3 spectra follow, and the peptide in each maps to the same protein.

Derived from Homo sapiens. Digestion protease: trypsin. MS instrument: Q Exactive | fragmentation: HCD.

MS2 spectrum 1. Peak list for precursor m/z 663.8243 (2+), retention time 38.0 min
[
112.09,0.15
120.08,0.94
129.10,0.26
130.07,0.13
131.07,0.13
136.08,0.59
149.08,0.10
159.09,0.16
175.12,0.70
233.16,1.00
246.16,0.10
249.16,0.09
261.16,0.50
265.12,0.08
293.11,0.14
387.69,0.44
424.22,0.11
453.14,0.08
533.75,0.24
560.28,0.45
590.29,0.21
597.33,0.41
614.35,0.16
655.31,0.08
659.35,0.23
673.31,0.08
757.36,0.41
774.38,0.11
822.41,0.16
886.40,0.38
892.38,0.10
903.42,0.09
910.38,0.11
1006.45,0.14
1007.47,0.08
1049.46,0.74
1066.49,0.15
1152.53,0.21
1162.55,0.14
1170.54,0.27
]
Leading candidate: FLYEC[Carbamidomethyl]PWRR
Confidence: almost certain
Interpreted peaks: 175.12 y1, 614.35 y4, 774.38 y5, 387.69 y5(2+), 903.42 y6, 1066.49 y7, 533.75 y7(2+), 590.29 y8(2+), 261.16 b2, 424.22 b3, 1152.53 b8, 597.33 y4-17, 757.36 y5-17, 886.40 y6-17, 1049.46 y7-17, 1162.55 y8-17, 233.16 a2, 655.31 precursor-17(2+), 265.12 int YE-28, 293.11 int YE, 453.14 int YEC[Carbamidomethyl], 112.09 immonium R-17, 120.08 immonium F, 136.08 immonium Y, 159.09 immonium W

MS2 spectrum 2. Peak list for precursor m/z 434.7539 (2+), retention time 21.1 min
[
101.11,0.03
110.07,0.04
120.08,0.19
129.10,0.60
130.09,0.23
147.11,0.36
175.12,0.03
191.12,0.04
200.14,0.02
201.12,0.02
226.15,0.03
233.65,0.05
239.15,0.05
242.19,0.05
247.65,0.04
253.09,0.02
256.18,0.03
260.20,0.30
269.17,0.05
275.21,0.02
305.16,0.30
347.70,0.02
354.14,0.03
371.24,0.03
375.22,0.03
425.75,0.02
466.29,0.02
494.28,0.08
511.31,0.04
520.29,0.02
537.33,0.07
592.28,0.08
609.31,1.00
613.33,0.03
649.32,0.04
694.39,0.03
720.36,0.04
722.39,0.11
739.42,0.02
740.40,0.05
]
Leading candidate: VRTHDLK
Confidence: almost certain
Interpreted peaks: 147.11 y1, 260.20 y2, 375.22 y3, 613.33 y5, 256.18 b2, 494.28 b4, 247.65 b4(2+), 609.31 b5, 305.16 b5(2+), 722.39 b6, 129.10 y1-18, 130.09 y1-17, 242.19 y2-18, 239.15 b2-17, 592.28 b5-17, 466.29 a4, 425.75 precursor-18(2+), 253.09 int HD, 354.14 int THD, 101.11 immonium K, 110.07 immonium H

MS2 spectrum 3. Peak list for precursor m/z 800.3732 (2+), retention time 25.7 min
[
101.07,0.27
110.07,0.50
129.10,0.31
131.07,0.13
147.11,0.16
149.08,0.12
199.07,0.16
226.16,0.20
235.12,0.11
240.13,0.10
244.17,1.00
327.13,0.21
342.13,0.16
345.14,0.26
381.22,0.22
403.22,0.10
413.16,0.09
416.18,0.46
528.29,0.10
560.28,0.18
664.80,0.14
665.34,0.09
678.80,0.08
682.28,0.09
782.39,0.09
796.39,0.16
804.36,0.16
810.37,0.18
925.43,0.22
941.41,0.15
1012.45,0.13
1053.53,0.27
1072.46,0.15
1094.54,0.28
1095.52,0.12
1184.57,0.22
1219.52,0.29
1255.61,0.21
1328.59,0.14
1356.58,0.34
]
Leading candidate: DTQAMKEMHFHPK
Confidence: almost certain
Interpreted peaks: 147.11 y1, 244.17 y2, 381.22 y3, 528.29 y4, 796.39 y6, 925.43 y7, 1053.53 y8, 1184.57 y9, 1255.61 y10, 345.14 b3, 416.18 b4, 804.36 b7, 1072.46 b9, 1219.52 b10, 1356.58 b11, 678.80 b11(2+), 129.10 y1-18, 226.16 y2-18, 199.07 b2-18, 327.13 b3-18, 1328.59 a11, 235.12 int HP, 101.07 immonium Q, 110.07 immonium H

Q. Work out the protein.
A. Pyruvate carboxylase, mitochondrial (PC, P11498).

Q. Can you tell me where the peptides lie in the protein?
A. VRTHDLK (582-588), FLYECPWRR (618-626), DTQAMKEMHFHPK (1091-1103).

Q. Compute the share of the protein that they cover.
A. Of the 1178 residues in the protein, the peptides cover 29, or 2%.